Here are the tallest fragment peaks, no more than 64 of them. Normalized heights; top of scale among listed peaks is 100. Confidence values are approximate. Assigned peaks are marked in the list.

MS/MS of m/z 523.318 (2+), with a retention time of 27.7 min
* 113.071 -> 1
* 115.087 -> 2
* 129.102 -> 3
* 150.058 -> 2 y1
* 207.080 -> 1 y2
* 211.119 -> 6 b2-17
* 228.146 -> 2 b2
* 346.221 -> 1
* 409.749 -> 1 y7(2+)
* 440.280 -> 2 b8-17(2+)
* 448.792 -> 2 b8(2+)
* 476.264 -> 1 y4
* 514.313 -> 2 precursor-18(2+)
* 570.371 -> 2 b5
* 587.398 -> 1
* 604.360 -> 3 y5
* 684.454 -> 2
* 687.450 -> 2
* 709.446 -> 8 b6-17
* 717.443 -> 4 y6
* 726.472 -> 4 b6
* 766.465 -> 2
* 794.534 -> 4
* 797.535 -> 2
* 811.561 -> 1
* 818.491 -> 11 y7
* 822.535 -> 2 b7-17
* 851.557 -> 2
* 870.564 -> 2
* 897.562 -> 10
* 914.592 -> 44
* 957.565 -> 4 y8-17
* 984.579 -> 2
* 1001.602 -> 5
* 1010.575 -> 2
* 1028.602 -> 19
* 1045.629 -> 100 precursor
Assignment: ARTLKRLGM [almost certain, 99%]
Modified residues: none
Monoisotopic mass: 1044.6226 Da
Protein: Lysozyme C (LYZ, P61626)
Taxon: Homo sapiens

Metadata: Species sampled: Homo sapiens. Conditions of this sample: material: lung tumor tissue; clinical group: non-small cell lung carcinoma; extract: MHC class I immunoprecipitation (W6/32), eluted peptides. The peptides went into the measurement without being digested by a protease. Which instrument? orbitrap.